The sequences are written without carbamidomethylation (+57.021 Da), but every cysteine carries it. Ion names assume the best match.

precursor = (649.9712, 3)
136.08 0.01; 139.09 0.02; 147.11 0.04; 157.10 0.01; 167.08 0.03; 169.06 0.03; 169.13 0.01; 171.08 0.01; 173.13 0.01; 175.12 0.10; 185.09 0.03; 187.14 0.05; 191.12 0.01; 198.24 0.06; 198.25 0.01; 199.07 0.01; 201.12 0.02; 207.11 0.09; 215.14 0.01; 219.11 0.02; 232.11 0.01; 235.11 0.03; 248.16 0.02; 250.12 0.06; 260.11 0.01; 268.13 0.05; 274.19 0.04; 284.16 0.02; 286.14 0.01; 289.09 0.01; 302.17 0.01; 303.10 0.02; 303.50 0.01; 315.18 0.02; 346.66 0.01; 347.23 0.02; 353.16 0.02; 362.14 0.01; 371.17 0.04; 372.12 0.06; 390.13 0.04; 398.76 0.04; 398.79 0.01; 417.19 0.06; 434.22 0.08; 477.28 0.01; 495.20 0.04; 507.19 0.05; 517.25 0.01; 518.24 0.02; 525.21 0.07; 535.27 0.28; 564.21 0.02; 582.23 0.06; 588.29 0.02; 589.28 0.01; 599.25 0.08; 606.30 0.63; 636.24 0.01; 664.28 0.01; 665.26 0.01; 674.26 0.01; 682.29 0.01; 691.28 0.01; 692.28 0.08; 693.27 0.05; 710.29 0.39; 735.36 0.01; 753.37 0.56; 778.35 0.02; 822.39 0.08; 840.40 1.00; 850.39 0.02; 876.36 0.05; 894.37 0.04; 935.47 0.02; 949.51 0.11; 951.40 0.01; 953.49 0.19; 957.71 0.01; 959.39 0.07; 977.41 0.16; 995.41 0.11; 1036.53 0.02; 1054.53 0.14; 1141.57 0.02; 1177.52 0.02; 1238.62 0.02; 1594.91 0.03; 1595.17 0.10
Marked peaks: 175.12 [y1 +R], 274.19 [y2 +V], 434.22 [y3 +C], 535.27 [y4 +T], 606.30 [y5 +A], 753.37 [y6 +F], 840.40 [y7 +S], 953.49 [y8 +L], 1054.53 [y9 +T], 1141.57 [y10 +S], 1238.62 [y11 +P], 495.20 [b5], 582.23 [b6 +S], 710.29 [b7 +Q], 894.37 [b9 +PS], 995.41 [b10 +T], 417.19 [y3-NH3], 517.25 [y4-H2O], 518.24 [y4-NH3], 588.29 [y5-H2O], 589.28 [y5-NH3], 735.36 [y6-H2O], 822.39 [y7-H2O], 1036.53 [y9-H2O], 169.06 [b2-NH3], 564.21 [b6-H2O], 692.28 [b7-H2O], 876.36 [b9-H2O], 977.41 [b10-H2O], 1177.52 [b12-H2O], 682.29 [a7], 157.10 [internal PS-CO], 167.08 [internal PS-H2O], 173.13 [internal LS-CO], 185.09 [internal PS], 187.14 [internal TL-CO], 191.12 [internal FA-CO], 201.12 [internal LS], 207.11 [internal SF-CO], 215.14 [internal TL], 219.11 [internal FA], 232.11 [internal CV-CO], 235.11 [internal SF], 260.11 [internal CV], 268.13 [internal PST-H2O], 284.16 [internal STL-H2O], 286.14 [internal PST], 302.17 [internal STL], 353.16 [internal HSQ]
Suggested sequence: GQGDHSQPSTLSFATCVR [99%]
Source protein: Venom protein (G4VNL7)
Organism: Schistosoma mansoni
Observed mass: 1946.892 Da

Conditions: Taxonomy: Schistosoma mansoni. Sample conditions: material: esophageal fragment; time: adult, 45 days after mouse infection. The peptides result from digestion with trypsin.